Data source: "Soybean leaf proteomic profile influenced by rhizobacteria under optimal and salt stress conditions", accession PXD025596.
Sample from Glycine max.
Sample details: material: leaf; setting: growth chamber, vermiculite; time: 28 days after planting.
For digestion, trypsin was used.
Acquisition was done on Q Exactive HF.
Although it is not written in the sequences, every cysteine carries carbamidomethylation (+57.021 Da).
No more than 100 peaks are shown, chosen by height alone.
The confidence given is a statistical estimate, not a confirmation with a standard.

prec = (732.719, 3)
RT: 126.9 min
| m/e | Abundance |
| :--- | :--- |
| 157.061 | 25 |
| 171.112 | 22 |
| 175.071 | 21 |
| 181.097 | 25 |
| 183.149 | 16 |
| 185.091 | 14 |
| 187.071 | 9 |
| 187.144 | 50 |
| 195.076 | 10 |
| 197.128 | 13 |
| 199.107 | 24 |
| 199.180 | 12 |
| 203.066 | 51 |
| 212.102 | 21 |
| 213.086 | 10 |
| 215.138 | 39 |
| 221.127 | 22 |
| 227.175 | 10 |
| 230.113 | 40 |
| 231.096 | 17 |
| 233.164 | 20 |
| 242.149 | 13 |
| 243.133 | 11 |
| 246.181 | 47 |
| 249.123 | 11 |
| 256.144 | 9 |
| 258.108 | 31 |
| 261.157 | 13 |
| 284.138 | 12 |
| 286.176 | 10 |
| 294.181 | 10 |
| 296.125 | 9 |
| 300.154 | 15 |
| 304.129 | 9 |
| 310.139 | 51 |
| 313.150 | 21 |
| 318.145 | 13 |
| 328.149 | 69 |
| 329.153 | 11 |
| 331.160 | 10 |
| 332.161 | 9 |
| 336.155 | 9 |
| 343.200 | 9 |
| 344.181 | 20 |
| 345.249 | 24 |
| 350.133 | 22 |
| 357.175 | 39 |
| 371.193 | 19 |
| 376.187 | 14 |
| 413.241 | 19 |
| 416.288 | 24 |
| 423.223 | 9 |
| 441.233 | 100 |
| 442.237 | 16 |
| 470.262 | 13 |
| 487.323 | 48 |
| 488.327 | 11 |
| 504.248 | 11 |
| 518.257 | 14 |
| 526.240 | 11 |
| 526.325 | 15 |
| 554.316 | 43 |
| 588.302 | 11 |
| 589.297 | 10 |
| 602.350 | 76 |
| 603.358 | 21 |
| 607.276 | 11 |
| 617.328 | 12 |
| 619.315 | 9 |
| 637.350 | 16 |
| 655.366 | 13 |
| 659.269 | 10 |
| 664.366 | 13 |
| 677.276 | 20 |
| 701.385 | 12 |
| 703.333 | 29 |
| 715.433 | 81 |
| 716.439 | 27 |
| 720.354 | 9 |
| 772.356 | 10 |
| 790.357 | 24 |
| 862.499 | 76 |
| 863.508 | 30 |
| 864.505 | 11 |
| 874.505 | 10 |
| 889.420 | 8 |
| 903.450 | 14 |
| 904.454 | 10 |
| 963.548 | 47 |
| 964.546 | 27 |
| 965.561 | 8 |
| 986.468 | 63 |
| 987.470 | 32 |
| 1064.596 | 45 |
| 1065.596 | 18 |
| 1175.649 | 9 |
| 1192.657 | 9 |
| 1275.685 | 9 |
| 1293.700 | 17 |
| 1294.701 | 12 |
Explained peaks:
y(2) +VK	246.181
y(3) +V	345.249
y(4) +A	416.288
y(5) +A	487.323
y(6) +D	602.350
y(7) +I	715.433
y(8) +F	862.499
y(9) +T	963.548
y(10) +T	1064.596
y(11) +Q	1192.657
y(12) +T	1293.700
b(2) +SD	203.066
b(3) +F	350.133
b(6) +PTE	677.276
b(7) +L	790.357
b(8) +I	903.450
y(12)-H2O	1275.685
b(6)-H2O	659.269
b(7)-H2O	772.356
a(2)	175.071
AAV internal	242.149
DAA internal	258.108
IDA internal	300.154
PTE-H2O internal	310.139
TQT-H2O internal	313.150
PTE internal	328.149
TQT internal	331.160
ITQ internal	343.200
TEL internal	344.181
DAAV internal	357.175
IDAA internal	371.193
FID internal	376.187
PTEL internal	441.233
PTELI internal	554.316
PTELIT internal	655.366
PTE internal 13C	329.153
PTEL internal 13C	442.237
y(5) 13C	488.327
y(6) 13C	603.358
y(7) 13C	716.439
y(8) 13C	863.508
y(8) 13C2	864.505
b(8) 13C	904.454
y(9) 13C	964.546
y(10) 13C	1065.596
y(12) 13C	1294.701
Best hit: SDFPTELITQTTFIDAAVVK
Certainty: secure, 99%
Modified residues: none; Molecular formula: C100H158N22O33; Matched intensity: 60%; Bond coverage: 15 of 19; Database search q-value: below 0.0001; From protein: Germin-like protein (GER10, C7S8C4); Position in protein: 184-203; Neutral mass: 2195.135 Da; Residues whose order the peaks leave open: S1-D2, P4-E6, V19-K20